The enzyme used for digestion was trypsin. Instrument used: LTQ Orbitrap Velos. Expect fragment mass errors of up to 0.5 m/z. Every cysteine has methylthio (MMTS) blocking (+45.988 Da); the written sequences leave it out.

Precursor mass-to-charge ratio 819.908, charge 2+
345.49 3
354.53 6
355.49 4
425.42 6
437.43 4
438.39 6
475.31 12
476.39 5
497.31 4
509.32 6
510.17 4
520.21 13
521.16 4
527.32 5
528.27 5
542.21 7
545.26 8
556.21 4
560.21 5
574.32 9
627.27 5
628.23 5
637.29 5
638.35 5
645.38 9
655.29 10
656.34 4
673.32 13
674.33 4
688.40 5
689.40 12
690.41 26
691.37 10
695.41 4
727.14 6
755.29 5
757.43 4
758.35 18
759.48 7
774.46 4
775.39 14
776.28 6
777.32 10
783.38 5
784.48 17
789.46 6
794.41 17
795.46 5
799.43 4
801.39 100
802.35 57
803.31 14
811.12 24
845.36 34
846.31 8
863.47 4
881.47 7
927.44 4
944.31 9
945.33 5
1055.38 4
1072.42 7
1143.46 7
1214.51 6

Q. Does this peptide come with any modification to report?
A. None to report.

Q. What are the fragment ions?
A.
mz,ion
758.35,y6
845.36,y7 +S
944.31,y8 +V
1072.42,y9 +Q
1143.46,y10 +A
1214.51,y11 +A
784.48,y14^2+ +PQQ
695.41,b7
794.41,b8 +V
881.47,b9 +S
927.44,y8-17
1055.38,y9-17
775.39,y14-18^2+
777.32,b8-17
863.47,b9-18
811.12,prec-18^2+
759.48,y6 13C
795.46,b8 13C
846.31,y7 13C
945.33,y8 13C

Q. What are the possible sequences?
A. APQQAAQVSPEEQQK
ID confidence: 0.99
Other possibilities: -

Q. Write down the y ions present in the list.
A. y6, y7, y8, y9, y10, y11 and y14.

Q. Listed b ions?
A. b7, b8 and b9.

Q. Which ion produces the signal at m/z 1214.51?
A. It is y11 at m/z 1214.51: the last 11 residues (AAQVSPEEQQK), charge 1+.